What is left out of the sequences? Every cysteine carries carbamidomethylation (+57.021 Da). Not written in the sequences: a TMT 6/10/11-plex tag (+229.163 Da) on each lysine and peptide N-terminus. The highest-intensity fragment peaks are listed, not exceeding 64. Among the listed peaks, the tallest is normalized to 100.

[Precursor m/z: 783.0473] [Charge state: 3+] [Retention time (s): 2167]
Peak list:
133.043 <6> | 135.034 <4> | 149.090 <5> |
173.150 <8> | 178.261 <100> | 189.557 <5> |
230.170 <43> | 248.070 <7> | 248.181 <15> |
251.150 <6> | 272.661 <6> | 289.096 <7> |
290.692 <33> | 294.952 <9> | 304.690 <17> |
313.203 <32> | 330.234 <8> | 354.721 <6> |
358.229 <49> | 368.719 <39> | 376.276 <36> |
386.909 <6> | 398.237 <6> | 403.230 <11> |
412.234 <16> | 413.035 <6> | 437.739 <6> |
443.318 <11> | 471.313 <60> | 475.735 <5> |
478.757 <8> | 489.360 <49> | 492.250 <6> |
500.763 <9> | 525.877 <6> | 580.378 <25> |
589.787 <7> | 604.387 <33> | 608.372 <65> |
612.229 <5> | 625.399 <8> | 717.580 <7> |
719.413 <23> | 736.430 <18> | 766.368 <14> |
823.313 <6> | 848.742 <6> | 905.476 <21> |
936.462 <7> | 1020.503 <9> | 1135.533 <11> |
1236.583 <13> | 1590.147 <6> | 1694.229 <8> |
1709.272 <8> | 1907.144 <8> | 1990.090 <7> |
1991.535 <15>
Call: QLHQSCQTDDGEDDLK (very strong)
Modified residues: only the fixed ones; Chemical formula: C90[13C]8H157N25[15N]2O37S; Monoisotopic mass: 2346.1163 Da; Matched intensity: 60%; Bond coverage: 14 of 15; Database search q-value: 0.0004; Neutral mass: 2346.120 Da; Stretches of unproven order: G11-E12
Fragment assignments:
- Imm-C(cam), 133.043
- intact tag, 230.170
- int. SC, 248.070
- int. LH, 251.150
- int. CQ, 289.096
- b3++, 304.690
- a1+, 330.234
- b1+, 358.229
- b4++, 368.719
- y1+, 376.276
- b5-H2O++, 403.230
- b5++, 412.234
- a2+, 443.318
- b2+, 471.313
- y2+, 489.360
- b6++, 492.250
- a3+, 580.378
- y3+, 604.387
- b3+, 608.372
- y4+, 719.413
- b4+, 736.430
- y6+, 905.476
- y7+, 1020.503
- y8+, 1135.533
- y9+, 1236.583

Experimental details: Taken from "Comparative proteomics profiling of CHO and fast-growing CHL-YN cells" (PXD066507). The sample was obtained from Cricetulus griseus. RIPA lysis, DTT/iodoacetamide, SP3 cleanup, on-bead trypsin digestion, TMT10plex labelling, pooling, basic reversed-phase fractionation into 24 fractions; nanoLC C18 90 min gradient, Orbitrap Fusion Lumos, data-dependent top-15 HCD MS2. The protein sample was treated with trypsin for digestion. MS2 spectra: HCD, acquired on Orbitrap Fusion Lumos.